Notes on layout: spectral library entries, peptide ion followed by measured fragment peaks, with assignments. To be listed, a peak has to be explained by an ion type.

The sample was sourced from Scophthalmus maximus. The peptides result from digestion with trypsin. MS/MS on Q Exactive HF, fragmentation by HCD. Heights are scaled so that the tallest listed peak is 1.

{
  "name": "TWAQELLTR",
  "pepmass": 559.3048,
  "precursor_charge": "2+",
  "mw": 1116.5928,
  "peakList": [[159.09, 0.06, "imm W"], [175.12, 0.12, "y1+"], [187.14, 0.05, "LT-CO internal"], [200.10, 0.02, "AQ internal"], [215.14, 0.03, "LT internal"], [260.14, 0.48, "a2+"], [276.17, 0.03, "y2+"], [288.13, 0.28, "b2+"], [359.17, 0.04, "b3+"], [389.25, 0.04, "y3+"], [500.27, 0.03, "y8-NH3++"], [502.34, 0.08, "y4+"], [631.38, 0.15, "y5+"], [742.41, 0.03, "y6-NH3+"], [759.44, 0.27, "y6+"], [813.45, 0.04, "y7-NH3+"], [830.47, 1.00, "y7+"], [1016.55, 0.02, "y8+"]]
}
Reliability: 99%

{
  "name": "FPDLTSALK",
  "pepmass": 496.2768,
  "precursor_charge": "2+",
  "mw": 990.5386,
  "peakList": [[120.08, 0.63, "imm F"], [129.10, 0.13, "y1-H2O+"], [130.09, 0.09, "y1-NH3+"], [147.11, 0.17, "y1+"], [185.09, 0.04, "PD-CO internal"], [201.12, 0.06, "y4-NH3++"], [213.09, 0.12, "PD internal"], [217.13, 0.13, "a2+"], [245.13, 0.05, "b2+"], [251.15, 0.01, "y5-H2O++"], [260.20, 0.03, "y2+"], [326.17, 0.03, "PDL internal"], [331.23, 0.03, "y3+"], [360.16, 0.03, "b3+"], [400.25, 0.02, "y4-H2O+"], [413.74, 0.04, "y8-H2O++"], [418.27, 0.05, "y4+"], [422.74, 1.00, "y8++"], [427.22, 0.02, "PDLT internal"], [519.31, 0.11, "y5+"], [585.29, 0.04, "PDLTSA internal"], [632.40, 0.16, "y6+"], [714.35, 0.02, "b7-H2O+"], [747.42, 0.51, "y7+"], [844.48, 0.35, "y8+"]]
}
Reliability: 99%

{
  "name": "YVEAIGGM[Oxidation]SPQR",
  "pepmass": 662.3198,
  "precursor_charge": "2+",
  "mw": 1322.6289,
  "peakList": [[136.08, 0.38, "imm Y"], [173.09, 0.02, "EA-CO internal"], [183.08, 0.02, "EA-H2O internal"], [185.09, 0.02, "SP internal"], [201.09, 0.07, "EA internal"], [229.12, 0.03, "VE internal"], [235.14, 0.66, "a2+"], [263.14, 0.39, "b2+"], [296.16, 0.02, "EAI-H2O internal"], [300.16, 0.07, "VEA internal"], [314.17, 0.05, "EAI internal"], [374.67, 0.02, "y7++"], [383.21, 0.02, "y3-NH3+"], [392.18, 0.24, "b3+"], [400.23, 0.06, "y3+"], [431.22, 0.06, "y8++"], [435.22, 0.03, "a4+"], [463.22, 0.29, "b4+"], [487.26, 0.07, "y4+"], [548.31, 0.03, "a5+"], [576.30, 0.02, "b5+"], [627.32, 0.04, "y6-CH4SO+"], [634.30, 0.03, "y5+"], [653.81, 0.02, "prec-NH3++"], [684.34, 0.28, "y7-CH4SO+"], [691.32, 0.16, "y6+"], [748.34, 1.00, "y7+"], [797.43, 0.11, "y8-CH4SO+"], [861.43, 0.35, "y8+"], [868.46, 0.11, "y9-CH4SO+"], [932.46, 0.29, "y9+"], [997.50, 0.16, "y10-CH4SO+"], [1043.49, 0.03, "y10-H2O+"], [1061.50, 0.39, "y10+"], [1160.57, 0.02, "y11+"]]
}
Reliability: 99%

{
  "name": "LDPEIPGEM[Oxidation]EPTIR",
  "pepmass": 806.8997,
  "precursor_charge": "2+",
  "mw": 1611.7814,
  "peakList": [[175.12, 0.05, "y1+"], [199.11, 0.05, "PT internal"], [201.12, 0.03, "a2+"], [227.10, 0.45, "PE internal"], [229.12, 0.03, "b2+"], [312.19, 0.05, "PTI internal"], [326.17, 0.02, "b3+"], [340.19, 0.25, "PEI internal"], [342.13, 0.08, "DPE internal"], [427.22, 0.03, "a4+"], [455.21, 0.19, "b4+"], [486.30, 0.03, "y4+"], [523.25, 0.29, "y9++"], [540.30, 0.04, "a5+"], [568.30, 0.15, "b5+"], [579.80, 0.06, "y10++"], [692.84, 0.10, "y12++"], [762.38, 0.02, "y6+"], [948.45, 0.04, "y8+"], [981.50, 0.31, "y9-CH4SO+"], [1045.50, 1.00, "y9+"], [1158.59, 0.05, "y10+"], [1384.68, 0.02, "y12+"]]
}
Reliability: 99%